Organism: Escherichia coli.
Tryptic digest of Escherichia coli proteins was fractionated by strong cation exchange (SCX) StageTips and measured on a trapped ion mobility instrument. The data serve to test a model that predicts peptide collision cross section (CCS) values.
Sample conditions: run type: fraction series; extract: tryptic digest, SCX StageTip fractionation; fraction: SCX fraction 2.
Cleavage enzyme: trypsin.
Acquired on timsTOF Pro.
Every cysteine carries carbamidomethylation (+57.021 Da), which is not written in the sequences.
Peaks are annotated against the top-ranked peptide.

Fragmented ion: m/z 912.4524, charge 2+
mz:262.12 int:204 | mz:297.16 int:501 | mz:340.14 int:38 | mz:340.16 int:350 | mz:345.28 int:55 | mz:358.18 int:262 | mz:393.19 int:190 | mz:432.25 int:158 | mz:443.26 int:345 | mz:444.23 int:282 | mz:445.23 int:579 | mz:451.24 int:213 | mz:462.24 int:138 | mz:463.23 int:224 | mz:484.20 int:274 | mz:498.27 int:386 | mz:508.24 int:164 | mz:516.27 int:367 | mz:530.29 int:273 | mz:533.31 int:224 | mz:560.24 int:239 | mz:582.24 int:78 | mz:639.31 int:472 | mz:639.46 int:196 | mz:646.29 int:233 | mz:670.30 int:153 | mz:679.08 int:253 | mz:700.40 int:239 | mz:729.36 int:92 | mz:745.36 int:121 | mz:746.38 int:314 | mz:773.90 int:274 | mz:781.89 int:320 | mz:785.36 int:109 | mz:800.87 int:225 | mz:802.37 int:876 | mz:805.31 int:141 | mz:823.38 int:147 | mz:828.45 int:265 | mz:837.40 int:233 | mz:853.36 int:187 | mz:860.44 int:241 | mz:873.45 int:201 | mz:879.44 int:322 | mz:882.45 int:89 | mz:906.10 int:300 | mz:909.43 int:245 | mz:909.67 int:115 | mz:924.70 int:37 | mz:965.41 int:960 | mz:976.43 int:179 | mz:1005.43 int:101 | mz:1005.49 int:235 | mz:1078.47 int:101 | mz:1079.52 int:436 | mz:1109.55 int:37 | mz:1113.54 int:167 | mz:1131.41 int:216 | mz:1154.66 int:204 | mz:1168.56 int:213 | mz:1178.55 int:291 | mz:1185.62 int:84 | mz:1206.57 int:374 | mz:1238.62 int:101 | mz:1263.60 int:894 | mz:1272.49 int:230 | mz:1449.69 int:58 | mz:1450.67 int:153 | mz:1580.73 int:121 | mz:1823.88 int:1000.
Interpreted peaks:
ion	m/z
b2	262.12
b3-NH3	358.18
b4-H2O	444.23
b4	462.24
y5	639.31
b7-NH3	729.36
b7	746.38
y13^2+	781.89
y6-NH3	785.36
y6	802.37
b9-NH3	1005.49
b10-NH3	1168.56
y9	1206.57
y10	1263.60
y12	1449.69
Leading candidate: FNISVGQIYYFTESR, probability 0.99
Modified residues: none
Chemical formula: C85H122N20O25
Calculated mass: 1822.8890 Da
Share of listed intensity explained: 27%
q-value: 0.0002
Species: Escherichia coli
Neutral mass: 1822.890 Da